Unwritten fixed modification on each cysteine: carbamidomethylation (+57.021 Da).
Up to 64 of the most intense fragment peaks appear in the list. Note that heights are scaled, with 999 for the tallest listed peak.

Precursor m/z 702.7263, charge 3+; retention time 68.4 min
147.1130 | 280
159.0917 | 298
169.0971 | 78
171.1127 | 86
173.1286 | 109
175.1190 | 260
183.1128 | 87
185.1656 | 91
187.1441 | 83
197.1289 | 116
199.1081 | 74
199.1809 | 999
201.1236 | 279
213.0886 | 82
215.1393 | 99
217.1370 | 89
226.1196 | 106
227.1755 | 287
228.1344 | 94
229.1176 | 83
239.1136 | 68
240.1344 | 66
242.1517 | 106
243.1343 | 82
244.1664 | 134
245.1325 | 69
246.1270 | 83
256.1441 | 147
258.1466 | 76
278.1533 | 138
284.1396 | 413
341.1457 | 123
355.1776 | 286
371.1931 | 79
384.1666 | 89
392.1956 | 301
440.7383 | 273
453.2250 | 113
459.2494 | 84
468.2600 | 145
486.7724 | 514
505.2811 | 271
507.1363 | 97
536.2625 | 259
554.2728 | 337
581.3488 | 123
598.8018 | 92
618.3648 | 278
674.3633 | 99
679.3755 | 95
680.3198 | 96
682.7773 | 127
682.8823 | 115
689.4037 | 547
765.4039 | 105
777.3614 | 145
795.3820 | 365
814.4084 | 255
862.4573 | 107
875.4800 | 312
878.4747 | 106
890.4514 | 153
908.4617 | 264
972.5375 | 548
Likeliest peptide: LLPAFHTPSGIPWALLNMK
Certainty: 0.99
Modifications: none
Formula: C101H156N24O23S
Monoisotopic mass: 2105.1496 Da
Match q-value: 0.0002
Stretches of unproven order: P3-I11
Peak labels: a2 199.1809, y8 972.5375, y6 689.4037, y8(2+) 486.7724, internal PAFHT 554.2728, y7 875.4800, y3 392.1956, imm W 159.0917, b2 227.1755, internal PWA 355.1776, y1 147.1130, y5 618.3648, y4 505.2811, internal IPWA 468.2600, y2 278.1533, internal PWALL 581.3488, internal PAFH 453.2250, internal SGI 258.1466, internal SGI-18 240.1344

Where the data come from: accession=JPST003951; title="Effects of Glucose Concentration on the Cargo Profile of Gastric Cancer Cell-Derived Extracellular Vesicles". Derived from Mus musculus. Sample conditions: strain: GAN-KP gastric cancer cells; material: extracellular vesicles from conditioned medium. Proteins were proteolysed with trypsin. The experiment used Q Exactive as its mass spectrometer.